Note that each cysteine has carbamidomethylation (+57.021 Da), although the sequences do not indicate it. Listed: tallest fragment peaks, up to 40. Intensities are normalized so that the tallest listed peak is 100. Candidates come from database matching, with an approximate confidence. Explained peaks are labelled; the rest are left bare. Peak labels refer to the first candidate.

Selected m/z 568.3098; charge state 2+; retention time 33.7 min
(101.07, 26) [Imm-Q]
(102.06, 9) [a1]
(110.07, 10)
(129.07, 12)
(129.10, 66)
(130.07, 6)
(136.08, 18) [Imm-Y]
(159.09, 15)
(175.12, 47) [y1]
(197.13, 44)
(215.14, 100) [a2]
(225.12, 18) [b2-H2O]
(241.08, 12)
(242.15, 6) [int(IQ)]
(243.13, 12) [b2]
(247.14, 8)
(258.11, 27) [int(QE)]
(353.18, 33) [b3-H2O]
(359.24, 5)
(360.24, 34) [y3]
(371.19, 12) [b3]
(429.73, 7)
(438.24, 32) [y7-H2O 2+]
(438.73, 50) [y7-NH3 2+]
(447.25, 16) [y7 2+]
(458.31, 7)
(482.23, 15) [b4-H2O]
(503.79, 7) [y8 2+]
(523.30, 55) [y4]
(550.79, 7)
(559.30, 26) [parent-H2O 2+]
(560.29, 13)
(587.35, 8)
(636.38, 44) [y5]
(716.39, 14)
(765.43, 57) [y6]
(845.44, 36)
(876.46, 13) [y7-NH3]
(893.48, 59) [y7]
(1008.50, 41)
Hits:
  EIQELYGKR - 99%
Modified residues: none | Error: +1.5 ppm | Explained intensity: 70% | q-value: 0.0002 | From protein: Matrilysin (MMP7, P55032) | Protein positions: 248-256 | Species: Felis catus | Neutral mass: 1134.605 Da

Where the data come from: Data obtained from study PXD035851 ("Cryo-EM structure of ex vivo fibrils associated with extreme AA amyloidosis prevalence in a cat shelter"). Taxonomy: Felis catus. The sample: strain: domestic short hair; material: kidney; health: AA amyloidosis with renal failure; setting: animal shelter. Digestion was done with trypsin. Tandem mass spectra were obtained on Q Exactive by means of HCD fragmentation.